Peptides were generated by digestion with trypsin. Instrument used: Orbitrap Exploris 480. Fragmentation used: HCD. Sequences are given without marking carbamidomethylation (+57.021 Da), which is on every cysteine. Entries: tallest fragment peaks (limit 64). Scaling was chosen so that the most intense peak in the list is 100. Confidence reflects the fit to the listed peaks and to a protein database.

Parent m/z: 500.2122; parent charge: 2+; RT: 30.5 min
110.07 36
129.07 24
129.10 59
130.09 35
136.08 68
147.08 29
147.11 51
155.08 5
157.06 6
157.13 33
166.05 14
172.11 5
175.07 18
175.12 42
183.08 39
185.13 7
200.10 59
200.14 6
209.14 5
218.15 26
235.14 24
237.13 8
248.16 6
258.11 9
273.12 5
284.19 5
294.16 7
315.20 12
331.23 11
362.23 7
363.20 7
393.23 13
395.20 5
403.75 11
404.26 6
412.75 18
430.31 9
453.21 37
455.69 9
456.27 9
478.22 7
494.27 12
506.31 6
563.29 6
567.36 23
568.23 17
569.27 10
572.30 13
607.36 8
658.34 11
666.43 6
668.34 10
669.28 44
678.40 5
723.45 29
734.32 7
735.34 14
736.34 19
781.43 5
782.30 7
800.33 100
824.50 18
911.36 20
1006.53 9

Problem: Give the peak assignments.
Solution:
175.12,y1
453.21,y3
568.23,y4
669.28,y5
800.33,y6
200.10,b2
273.12,y2-NH3
911.36,y7-NH3
455.69,y7-H2O++
183.08,b2-NH3
172.11,a2
136.08,immonium Y

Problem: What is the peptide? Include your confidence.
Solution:
  AQMTDYDR (0.99)
Probable second peptide in the scan: SSTGVHVIAK (2+), giving y1 147.11, b2 175.07, y2 218.15, y3 331.23, y4 430.31, y5 567.36, b6 569.27, y6 666.43, b7 668.34, y7 723.45, y8 824.50